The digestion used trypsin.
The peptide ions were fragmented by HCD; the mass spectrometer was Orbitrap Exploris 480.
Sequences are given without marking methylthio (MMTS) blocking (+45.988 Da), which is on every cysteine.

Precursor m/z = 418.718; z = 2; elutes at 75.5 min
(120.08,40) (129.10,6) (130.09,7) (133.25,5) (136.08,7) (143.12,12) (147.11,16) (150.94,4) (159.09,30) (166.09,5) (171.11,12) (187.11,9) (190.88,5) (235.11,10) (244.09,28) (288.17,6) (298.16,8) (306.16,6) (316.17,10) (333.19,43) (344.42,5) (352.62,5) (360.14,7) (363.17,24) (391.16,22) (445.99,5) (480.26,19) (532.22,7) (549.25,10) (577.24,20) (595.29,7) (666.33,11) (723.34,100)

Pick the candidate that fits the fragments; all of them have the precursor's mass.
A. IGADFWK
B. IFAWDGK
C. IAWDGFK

A, that is, IGADFWK.

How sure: 0.99
Fragment ions: 723.34 y6 | 333.19 y2 | 120.08 imm F | 159.09 imm W | 244.09 GAD internal | 391.16 GADF internal | 480.26 y3 | 147.11 y1 | 143.12 a2 | 171.11 b2 | 666.33 y5 | 316.17 y2-NH3 | 130.09 y1-NH3 | 595.29 y4 | 129.10 y1-H2O